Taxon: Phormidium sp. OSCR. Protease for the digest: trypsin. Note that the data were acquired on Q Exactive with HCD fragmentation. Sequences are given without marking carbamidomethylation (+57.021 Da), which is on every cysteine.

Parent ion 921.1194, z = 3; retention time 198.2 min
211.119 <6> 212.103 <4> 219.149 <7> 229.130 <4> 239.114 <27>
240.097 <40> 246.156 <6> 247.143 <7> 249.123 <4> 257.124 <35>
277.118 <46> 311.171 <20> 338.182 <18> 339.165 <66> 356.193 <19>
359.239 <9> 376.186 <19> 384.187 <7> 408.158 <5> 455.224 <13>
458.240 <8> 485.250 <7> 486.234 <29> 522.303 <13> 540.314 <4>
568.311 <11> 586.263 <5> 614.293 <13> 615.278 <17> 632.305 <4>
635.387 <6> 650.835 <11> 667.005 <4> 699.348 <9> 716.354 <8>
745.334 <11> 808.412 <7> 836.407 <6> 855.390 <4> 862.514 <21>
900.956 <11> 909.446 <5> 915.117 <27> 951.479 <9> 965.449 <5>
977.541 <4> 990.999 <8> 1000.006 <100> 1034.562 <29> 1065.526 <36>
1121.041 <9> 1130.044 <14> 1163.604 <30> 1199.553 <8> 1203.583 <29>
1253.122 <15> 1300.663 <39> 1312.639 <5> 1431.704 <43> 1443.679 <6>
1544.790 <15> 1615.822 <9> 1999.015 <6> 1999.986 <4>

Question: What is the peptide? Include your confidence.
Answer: {"QQVFEMPTGGAAIMHEGDNLLYLAR": "near certain"}

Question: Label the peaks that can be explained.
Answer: 1000.006 is y19++ | 339.165 is b3-NH3 | 277.118 is internal-FE | 1431.704 is y12 | 240.097 is b2-NH3 | 1300.663 is y11 | 1065.526 is y20++ | 257.124 is b2 | 1163.604 is y10 | 486.234 is b4-NH3 | 1034.562 is y9 | 1203.583 is y22++ | 239.114 is b2-H2O | 915.117 is precursor-H2O+++ | 862.514 is y7 | 376.186 is internal-VFE | 356.193 is b3 | 338.182 is b3-H2O | 615.278 is b5-NH3 | 1253.122 is y23++ | 1544.790 is y13 | 1130.044 is y21++ | 614.293 is b5-H2O | 522.303 is y4 | 455.224 is internal-PTGGAA | 650.835 is y11++ | 745.334 is b6-H2O | 900.956 is y17++ | 1121.041 is y21-H2O++ | 951.479 is y18++ | 1615.822 is y14 | 359.239 is y3 | 990.999 is y19-H2O++ | 1199.553 is b12-H2O | 716.354 is y12++ | 247.143 is internal-VF | 808.412 is y14++ | 384.187 is internal-PTGGA | 219.149 is internal-VF-CO | 485.250 is b4-H2O | 246.156 is y2 | 1443.679 is b14-H2O | 635.387 is y5 | 1999.015 is y19 | 1312.639 is b13-H2O | 408.158 is internal-FEM | 977.541 is y8 | 632.305 is b5 | 249.123 is internal-FE-CO | 855.390 is b16-H2O++ | 229.130 is a2

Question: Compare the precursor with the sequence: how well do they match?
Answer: Calculated m/z: 921.1194; error: 0.0 ppm.

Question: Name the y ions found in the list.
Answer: y2, y3, y4, y5, y7, y8, y9, y10, y11, y12, y13, y14, y17, y18, y19, y20, y21, y22 and y23.

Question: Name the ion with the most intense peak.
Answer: The peak at m/z 1000.006 belongs to y19++, i.e. the last 19 residues (PTGGAAIMHEGDNLLYLAR), charge 2+.

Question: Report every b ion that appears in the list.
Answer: b2, b3 and b5.